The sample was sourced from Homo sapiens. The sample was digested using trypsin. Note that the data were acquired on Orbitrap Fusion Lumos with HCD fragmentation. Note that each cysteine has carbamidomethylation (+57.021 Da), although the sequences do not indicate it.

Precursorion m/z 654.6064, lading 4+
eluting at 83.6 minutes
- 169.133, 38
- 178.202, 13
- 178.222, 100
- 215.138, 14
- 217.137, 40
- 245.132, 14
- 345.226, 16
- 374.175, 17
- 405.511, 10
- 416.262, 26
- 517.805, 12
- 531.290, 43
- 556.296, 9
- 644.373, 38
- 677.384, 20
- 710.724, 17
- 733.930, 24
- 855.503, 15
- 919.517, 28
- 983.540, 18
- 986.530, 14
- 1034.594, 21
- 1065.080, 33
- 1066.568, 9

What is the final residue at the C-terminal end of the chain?
R, arginine.

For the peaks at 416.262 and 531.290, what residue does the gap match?
Gap: 115.028 | Match: aspartate (D) | Residue mass: 115.027

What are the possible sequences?
LMEIYQEK[GG]LYRPPPVLDALGR (high)

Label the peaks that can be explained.
| m/z | ion |
|---|---|
| 217.137 | a2 |
| 245.132 | b2 |
| 345.226 | y3 |
| 374.175 | b3 |
| 416.262 | y4 |
| 517.805 | y10++ |
| 531.290 | y5 |
| 644.373 | y6 |
| 677.384 | y12++ |
| 733.930 | y13++ |
| 919.517 | y15++ |
| 983.540 | y16++ |
| 986.530 | b15++ |
| 1034.594 | y10 |
| 1065.080 | y17++ |

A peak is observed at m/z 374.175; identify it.
The peak at m/z 374.175 is b3: the first 3 residues (LME), charge 1+.

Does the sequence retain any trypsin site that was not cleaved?
Zero.

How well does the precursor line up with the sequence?
Calculated m/z: 654.6058; error: +0.9 ppm.

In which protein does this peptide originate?
Stalled ribosome sensor GCN1 (GCN1, Q92616), residues 1201 to 1221.